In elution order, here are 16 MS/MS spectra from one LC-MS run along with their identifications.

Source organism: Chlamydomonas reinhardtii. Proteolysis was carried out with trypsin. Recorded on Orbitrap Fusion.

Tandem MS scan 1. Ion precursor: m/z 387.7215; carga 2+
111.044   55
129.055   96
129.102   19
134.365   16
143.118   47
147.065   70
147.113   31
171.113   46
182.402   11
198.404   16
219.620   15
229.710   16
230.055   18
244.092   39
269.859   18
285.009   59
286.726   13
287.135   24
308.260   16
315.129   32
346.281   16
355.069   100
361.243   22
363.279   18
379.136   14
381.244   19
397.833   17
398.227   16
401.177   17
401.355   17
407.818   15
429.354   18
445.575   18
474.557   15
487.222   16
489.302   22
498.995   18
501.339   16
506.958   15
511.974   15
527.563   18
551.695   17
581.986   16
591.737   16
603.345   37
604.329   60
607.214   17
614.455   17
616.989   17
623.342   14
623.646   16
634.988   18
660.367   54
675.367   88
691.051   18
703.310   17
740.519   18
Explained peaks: 675.37 [y6]; 604.33 [y5]; 143.12 [a2]; 171.11 [b2]; 315.13 [int(ADQ)]; 147.11 [y1]; 361.24 [y3]; 489.30 [y4]; 129.10 [y1-H2O]
Shortlist:
  VADQLTK: 98%
PTMs: none | Backbone bonds with an ion: 5 of 6 | Protein's organism: Chlamydomonas reinhardtii

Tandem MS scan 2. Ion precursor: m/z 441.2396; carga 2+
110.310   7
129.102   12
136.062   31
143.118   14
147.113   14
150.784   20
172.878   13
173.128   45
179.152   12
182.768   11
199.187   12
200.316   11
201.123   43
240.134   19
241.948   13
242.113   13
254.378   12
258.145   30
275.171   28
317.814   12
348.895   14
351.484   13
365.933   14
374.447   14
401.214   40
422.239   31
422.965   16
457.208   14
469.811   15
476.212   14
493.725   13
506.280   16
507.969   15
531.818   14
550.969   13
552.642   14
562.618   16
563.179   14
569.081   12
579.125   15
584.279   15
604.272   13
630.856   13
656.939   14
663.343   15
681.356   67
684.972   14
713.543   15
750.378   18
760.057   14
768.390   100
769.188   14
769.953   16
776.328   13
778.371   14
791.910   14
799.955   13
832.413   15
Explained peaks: 768.39 [y7]; 681.36 [y6]; 173.13 [a2]; 201.12 [b2]; 422.24 [y3]; 258.15 [b3]; 275.17 [y2]; 240.13 [b3-H2O]; 750.38 [y7-H2O]; 663.34 [y6-H2O]; 147.11 [y1]; 129.10 [y1-H2O]
Shortlist:
  LSGTTFQK: 99%
PTMs: none | Backbone bonds with an ion: 6 of 7 | Protein's organism: Chlamydomonas reinhardtii

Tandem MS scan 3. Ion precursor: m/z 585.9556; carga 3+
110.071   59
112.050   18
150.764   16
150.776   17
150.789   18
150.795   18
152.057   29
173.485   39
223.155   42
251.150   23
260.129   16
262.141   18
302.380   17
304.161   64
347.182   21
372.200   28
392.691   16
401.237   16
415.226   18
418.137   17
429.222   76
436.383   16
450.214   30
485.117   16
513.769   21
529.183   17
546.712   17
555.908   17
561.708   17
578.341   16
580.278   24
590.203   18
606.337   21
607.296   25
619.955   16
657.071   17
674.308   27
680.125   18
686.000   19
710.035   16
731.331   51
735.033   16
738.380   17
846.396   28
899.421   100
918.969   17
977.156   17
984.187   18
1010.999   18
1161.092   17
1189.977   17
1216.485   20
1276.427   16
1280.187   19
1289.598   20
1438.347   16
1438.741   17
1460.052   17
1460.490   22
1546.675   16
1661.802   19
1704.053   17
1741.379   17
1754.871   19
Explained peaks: 899.42 [y9]; 429.22 [b7++]; 304.16 [y2]; 110.07 [imm H]; 731.33 [y7]; 223.16 [a2]; 450.21 [y9++]; 372.20 [b6++]; 674.31 [y6]; 580.28 [precursor-NH3+++]; 251.15 [b2]; 606.34 [b5]; 347.18 [b3-H2O]; 578.34 [a5]
Shortlist:
  HINLQHNPAGPGTDER: 90%
PTMs: none | Backbone bonds with an ion: 7 of 15 | Protein's organism: Chlamydomonas reinhardtii

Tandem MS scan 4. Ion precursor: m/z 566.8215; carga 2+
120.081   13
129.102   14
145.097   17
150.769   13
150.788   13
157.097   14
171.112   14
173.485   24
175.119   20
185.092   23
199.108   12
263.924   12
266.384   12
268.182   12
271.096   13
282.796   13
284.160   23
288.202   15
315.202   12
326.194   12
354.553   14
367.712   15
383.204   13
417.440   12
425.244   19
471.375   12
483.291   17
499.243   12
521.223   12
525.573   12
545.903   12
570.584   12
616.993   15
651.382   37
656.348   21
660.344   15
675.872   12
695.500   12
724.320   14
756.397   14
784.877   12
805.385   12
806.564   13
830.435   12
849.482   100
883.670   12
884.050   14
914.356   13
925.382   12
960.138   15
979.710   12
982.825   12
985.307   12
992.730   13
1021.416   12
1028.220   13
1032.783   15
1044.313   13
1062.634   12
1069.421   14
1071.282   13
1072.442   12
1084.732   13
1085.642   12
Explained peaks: 849.48 [y9]; 651.38 [y7]; 284.16 [b3]; 185.09 [b2]; 425.24 [y9++]; 483.29 [y5]; 367.71 [y8-H2O++]; 129.10 [y1-H2O]; 157.10 [a2]; 315.20 [y3]; 326.19 [y7++]
Shortlist:
  SPVPTPAPAPAK: 90%
PTMs: none | Backbone bonds with an ion: 5 of 11 | Protein's organism: Chlamydomonas reinhardtii

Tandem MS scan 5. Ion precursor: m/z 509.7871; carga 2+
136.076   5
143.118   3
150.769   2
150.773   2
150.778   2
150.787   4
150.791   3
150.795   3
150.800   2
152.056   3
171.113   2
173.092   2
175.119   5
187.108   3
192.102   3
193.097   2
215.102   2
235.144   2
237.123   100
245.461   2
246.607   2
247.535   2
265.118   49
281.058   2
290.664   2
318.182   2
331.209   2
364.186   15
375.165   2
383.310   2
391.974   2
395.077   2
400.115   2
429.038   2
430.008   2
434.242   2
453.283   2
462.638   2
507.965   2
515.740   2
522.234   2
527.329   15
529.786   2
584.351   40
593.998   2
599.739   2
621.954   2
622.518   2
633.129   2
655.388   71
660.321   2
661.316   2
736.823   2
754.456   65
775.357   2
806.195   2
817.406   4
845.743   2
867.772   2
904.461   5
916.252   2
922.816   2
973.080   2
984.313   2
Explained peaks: 237.12 [a2]; 655.39 [y7]; 754.46 [y8]; 265.12 [b2]; 584.35 [y6]; 527.33 [y5]; 364.19 [b3]; 175.12 [y1]; 136.08 [imm Y]; 143.12 [int(VA-CO)]; 171.11 [int(VA)]; 331.21 [y3]
Shortlist:
  TYVAGPVGVR: 99%
PTMs: none | Backbone bonds with an ion: 6 of 9 | Protein's organism: Chlamydomonas reinhardtii

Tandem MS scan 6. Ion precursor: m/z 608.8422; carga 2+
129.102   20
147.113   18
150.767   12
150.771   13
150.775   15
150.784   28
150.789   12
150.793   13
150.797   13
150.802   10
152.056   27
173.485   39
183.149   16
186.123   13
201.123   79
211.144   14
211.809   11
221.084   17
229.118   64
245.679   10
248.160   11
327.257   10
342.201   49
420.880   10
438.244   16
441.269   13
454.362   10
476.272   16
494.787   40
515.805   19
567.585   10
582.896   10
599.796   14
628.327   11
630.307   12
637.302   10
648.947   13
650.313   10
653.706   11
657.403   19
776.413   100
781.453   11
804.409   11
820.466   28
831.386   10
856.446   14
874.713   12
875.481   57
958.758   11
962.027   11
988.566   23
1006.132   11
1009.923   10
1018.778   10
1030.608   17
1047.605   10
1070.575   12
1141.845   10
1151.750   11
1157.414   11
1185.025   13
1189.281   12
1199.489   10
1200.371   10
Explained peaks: 776.41 [y7]; 201.12 [a2]; 229.12 [b2]; 875.48 [y8]; 342.20 [b3]; 494.79 [y9++]; 988.57 [y9]; 129.10 [y1-H2O]; 147.11 [y1]; 438.24 [y8++]; 476.27 [y4]; 856.45 [b8]; 441.27 [b4]; 186.12 [int(GK)]; 1070.58 [b10]; 248.16 [y2]
Shortlist:
  DLLVGKDDLTK: 99%
PTMs: none | Backbone bonds with an ion: 7 of 10 | Protein's organism: Chlamydomonas reinhardtii

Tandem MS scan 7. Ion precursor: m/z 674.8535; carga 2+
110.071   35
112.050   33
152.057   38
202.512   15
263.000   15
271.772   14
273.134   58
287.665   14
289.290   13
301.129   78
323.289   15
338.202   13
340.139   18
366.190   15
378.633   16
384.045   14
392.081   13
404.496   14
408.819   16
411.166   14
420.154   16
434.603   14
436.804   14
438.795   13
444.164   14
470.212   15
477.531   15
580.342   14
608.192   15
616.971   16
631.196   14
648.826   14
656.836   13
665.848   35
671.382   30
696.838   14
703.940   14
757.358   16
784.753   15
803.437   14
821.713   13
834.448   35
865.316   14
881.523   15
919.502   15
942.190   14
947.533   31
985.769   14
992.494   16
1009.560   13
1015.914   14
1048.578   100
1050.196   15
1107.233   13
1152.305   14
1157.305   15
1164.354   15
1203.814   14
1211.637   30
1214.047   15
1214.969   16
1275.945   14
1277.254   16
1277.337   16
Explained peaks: 1048.58 [y10]; 301.13 [b2]; 273.13 [a2]; 110.07 [imm H]; 665.85 [precursor-H2O++]; 834.45 [y8]; 947.53 [y9]; 1211.64 [y11]; 671.38 [y7]
Shortlist:
  HYTLYSGPALAR: 90%
PTMs: none | Backbone bonds with an ion: 5 of 11

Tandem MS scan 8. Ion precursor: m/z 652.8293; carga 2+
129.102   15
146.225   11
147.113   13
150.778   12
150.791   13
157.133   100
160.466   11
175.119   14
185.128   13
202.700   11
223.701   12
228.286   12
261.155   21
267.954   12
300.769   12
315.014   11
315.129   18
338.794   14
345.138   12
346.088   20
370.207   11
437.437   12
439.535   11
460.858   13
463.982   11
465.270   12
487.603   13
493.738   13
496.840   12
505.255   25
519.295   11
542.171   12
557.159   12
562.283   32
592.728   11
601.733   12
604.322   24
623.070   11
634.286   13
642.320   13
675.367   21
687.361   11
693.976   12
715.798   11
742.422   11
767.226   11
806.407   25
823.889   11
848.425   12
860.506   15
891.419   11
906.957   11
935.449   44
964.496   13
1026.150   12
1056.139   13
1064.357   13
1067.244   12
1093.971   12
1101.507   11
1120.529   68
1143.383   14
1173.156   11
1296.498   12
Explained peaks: 157.13 [a2]; 1120.53 [y10]; 935.45 [y8]; 562.28 [y5]; 806.41 [y7]; 675.37 [y6]; 261.16 [y2]; 315.13 [int(GQE)]; 129.10 [y1-H2O]; 185.13 [b2]; 147.11 [y1]; 370.21 [b4]
Shortlist:
  AIGQEMLDSVNK: 99%
PTMs: none | Backbone bonds with an ion: 7 of 11 | Protein's organism: Chlamydomonas reinhardtii

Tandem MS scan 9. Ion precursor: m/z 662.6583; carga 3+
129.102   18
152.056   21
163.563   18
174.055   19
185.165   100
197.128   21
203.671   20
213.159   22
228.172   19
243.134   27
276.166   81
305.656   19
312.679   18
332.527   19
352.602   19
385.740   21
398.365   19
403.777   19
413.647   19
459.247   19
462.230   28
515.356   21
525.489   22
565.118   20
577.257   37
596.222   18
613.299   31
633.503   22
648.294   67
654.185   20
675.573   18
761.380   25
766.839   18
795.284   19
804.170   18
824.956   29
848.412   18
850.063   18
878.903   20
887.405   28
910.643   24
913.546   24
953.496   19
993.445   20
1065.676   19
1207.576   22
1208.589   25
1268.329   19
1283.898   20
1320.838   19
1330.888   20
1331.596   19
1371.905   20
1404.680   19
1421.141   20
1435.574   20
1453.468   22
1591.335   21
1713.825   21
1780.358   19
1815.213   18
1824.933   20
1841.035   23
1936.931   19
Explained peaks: 185.17 [a2]; 276.17 [y2]; 648.29 [y6]; 577.26 [y5]; 613.30 [b12++]; 887.41 [y17++]; 462.23 [y4]; 1208.59 [b12-H2O 13C]; 761.38 [y7]; 213.16 [b2]; 1207.58 [b12-H2O]; 878.90 [y17-NH3++]; 766.84 [y14++]; 848.41 [y8]
Shortlist:
  LVGIAHVADM[+15.9949]DSIADADTR: 90%
PTMs: oxidation on M10 | Backbone bonds with an ion: 8 of 18 | Protein's organism: Chlamydomonas reinhardtii

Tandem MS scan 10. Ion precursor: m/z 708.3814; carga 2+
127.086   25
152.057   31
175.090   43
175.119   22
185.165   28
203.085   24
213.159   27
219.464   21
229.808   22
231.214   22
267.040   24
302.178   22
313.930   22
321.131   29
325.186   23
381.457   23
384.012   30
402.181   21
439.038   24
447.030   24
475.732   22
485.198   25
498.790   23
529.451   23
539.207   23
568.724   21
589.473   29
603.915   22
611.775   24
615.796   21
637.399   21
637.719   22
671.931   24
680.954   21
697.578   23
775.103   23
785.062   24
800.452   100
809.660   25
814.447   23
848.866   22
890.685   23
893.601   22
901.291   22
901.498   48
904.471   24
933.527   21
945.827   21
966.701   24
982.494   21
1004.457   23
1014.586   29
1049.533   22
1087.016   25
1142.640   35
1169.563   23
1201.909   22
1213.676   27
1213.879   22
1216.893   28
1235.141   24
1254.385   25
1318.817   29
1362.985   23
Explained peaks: 800.45 [y7]; 901.50 [y8]; 175.09 [a2]; 1142.64 [y11]; 1014.59 [y9]; 1213.68 [y12]; 203.09 [b2]; 498.79 [y9-H2O++]; 325.19 [int(PQV)]; 402.18 [b5]
Shortlist:
  AMAGALTPQVLESK: 90%
PTMs: none | Backbone bonds with an ion: 5 of 13 | Protein's organism: Chlamydomonas reinhardtii

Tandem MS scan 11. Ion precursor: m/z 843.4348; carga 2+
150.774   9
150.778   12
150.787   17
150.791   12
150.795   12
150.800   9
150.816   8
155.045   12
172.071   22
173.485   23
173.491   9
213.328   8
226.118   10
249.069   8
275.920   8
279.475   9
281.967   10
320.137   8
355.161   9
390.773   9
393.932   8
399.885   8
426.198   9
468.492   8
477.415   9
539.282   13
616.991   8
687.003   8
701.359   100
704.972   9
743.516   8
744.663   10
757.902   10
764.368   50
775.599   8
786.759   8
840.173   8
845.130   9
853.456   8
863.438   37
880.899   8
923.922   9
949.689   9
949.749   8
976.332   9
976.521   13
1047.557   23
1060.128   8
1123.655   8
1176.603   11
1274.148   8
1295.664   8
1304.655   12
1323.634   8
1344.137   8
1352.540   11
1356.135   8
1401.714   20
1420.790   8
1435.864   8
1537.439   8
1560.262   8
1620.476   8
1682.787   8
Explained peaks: 701.36 [y13++]; 764.37 [y6]; 863.44 [y7]; 1047.56 [y9]; 172.07 [b2]; 1401.71 [y13]; 539.28 [int(PGAEAL)]; 976.52 [y8]; 155.05 [b2-NH3]; 1304.66 [y12]; 1176.60 [y10]; 226.12 [int(PGA)]; 757.90 [y14++]; 426.20 [int(PGAEA)]; 355.16 [int(PGAE)]
Shortlist:
  GNLPGAEALVGQQFER: 99%
PTMs: none | Backbone bonds with an ion: 8 of 15 | Protein's organism: Chlamydomonas reinhardtii

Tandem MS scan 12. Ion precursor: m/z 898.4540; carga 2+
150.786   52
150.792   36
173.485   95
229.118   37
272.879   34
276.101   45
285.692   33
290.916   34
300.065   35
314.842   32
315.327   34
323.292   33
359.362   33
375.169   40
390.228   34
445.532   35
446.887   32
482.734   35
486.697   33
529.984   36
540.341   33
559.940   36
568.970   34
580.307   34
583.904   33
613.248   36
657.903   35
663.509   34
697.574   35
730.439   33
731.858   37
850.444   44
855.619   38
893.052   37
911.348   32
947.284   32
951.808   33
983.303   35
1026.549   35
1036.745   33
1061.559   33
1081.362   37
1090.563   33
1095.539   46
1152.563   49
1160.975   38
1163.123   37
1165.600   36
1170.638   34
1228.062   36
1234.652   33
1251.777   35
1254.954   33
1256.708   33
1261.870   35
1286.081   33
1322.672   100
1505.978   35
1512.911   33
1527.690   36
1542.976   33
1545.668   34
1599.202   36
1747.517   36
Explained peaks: 1322.67 [y14]; 1152.56 [y12]; 1095.54 [y11]; 276.10 [b3]; 850.44 [y8]; 375.17 [b4]
Shortlist:
  SGMVVGLGTGSTAAFAVDR: 90%
PTMs: none | Backbone bonds with an ion: 6 of 18 | Protein's organism: Chlamydomonas reinhardtii

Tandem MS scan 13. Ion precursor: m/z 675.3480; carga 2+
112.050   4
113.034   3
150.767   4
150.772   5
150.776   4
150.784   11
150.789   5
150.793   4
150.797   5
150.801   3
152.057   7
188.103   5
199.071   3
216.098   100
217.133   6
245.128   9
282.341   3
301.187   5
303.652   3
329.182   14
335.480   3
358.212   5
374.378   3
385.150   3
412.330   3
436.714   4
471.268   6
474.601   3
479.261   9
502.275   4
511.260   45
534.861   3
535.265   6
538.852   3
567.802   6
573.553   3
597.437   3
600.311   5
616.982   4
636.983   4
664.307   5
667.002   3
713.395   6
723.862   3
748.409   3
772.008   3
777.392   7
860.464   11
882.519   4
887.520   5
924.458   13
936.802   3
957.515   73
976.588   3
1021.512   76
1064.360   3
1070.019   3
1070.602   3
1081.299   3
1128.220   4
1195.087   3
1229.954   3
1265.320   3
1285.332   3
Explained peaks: 216.10 [b2]; 1021.51 [y8]; 957.52 [y8-CH4SO]; 511.26 [y8++]; 329.18 [b3]; 924.46 [y7]; 860.46 [y7-CH4SO]; 245.13 [int(PF)]; 479.26 [y8-CH4SO++]; 777.39 [y6]; 713.40 [y6-CH4SO]; 567.80 [y9++]; 471.27 [y4-CH4SO]; 217.13 [int(PF-CO)]; 535.27 [y4]; 358.21 [int(IPF)]; 188.10 [a2]; 664.31 [y5]; 600.31 [y5-CH4SO]; 301.19 [a3]; 199.07 [b2-NH3]; 1070.60 [y9-CH4SO]
Shortlist:
  TNIPFLENVM[+15.9949]R: 99%
PTMs: oxidation on M10 | Backbone bonds with an ion: 6 of 10 | Protein's organism: Chlamydomonas reinhardtii

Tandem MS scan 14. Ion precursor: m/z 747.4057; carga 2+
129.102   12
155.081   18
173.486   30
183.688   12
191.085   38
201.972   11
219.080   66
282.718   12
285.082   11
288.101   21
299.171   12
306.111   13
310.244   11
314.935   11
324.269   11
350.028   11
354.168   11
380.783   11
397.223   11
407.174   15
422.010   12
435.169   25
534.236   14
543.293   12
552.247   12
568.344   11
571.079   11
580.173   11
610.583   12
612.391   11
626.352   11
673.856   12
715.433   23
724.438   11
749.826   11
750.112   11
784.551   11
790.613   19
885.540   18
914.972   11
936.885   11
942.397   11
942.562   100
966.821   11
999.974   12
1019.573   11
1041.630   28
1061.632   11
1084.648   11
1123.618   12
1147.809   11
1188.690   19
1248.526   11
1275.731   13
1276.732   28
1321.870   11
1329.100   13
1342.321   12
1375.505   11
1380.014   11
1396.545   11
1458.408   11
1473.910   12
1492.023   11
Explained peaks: 942.56 [y10]; 219.08 [b2]; 191.09 [a2]; 1041.63 [y11]; 435.17 [b4-H2O]; 715.43 [y7]; 288.10 [b3-H2O]; 1188.69 [y12]; 885.54 [y9]; 155.08 [b2-CH4SO]; 534.24 [b5-H2O]; 1275.73 [y13]; 306.11 [b3]; 129.10 [y1-H2O]; 552.25 [b5]; 299.17 [int(GAVA)]
Shortlist:
  M[+15.9949]ASFVGAVAVADLVK: 90%
PTMs: oxidation on M1 | Backbone bonds with an ion: 6 of 14 | Protein's organism: Chlamydomonas reinhardtii

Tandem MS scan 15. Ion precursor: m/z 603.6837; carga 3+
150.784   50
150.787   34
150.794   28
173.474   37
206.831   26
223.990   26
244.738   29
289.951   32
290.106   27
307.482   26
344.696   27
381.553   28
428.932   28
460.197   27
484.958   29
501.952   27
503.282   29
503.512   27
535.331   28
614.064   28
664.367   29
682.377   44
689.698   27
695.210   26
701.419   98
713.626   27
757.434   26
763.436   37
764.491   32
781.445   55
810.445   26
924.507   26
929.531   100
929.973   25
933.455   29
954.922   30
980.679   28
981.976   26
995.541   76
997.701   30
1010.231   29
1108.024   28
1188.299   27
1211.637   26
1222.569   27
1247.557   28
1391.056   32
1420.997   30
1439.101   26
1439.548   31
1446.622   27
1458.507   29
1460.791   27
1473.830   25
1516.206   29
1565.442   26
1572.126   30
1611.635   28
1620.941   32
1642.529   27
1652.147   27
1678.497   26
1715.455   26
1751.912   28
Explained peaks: 929.53 [y8]; 701.42 [y6]; 995.54 [b10]; 781.45 [b8]; 682.38 [b7]; 763.44 [b8-H2O]; 503.28 [y4]; 664.37 [b7-H2O]
Shortlist:
  VPTPTVSVVDLVVQVEK: 90%
PTMs: none | Backbone bonds with an ion: 6 of 16 | Protein's organism: Chlamydomonas reinhardtii

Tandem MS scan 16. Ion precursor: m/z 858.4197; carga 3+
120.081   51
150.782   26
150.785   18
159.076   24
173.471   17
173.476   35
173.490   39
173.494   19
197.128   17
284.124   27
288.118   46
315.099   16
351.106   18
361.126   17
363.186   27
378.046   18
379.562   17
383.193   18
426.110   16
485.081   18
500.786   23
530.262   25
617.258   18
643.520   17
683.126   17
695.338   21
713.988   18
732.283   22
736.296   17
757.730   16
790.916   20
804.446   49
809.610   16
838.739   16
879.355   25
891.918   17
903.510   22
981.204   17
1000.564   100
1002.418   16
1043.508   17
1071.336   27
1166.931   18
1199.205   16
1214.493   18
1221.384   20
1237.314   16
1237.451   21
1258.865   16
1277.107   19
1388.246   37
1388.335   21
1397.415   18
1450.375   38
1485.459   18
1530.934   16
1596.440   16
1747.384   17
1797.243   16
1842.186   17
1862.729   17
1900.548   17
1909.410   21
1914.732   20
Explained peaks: 1000.56 [y9]; 120.08 [imm F]; 804.45 [y7]; 288.12 [b3]; 284.12 [int(PAD)]; 363.19 [y3]; 530.26 [b5-H2O]; 159.08 [b2]; 500.79 [y9++]; 903.51 [y8]; 695.34 [b6]; 383.19 [b4-H2O]; 617.26 [int(PADFAD)]
Shortlist:
  SAELFFPADFADDFPVSLQISEK: 90%
PTMs: none | Backbone bonds with an ion: 7 of 22 | Protein's organism: Chlamydomonas reinhardtii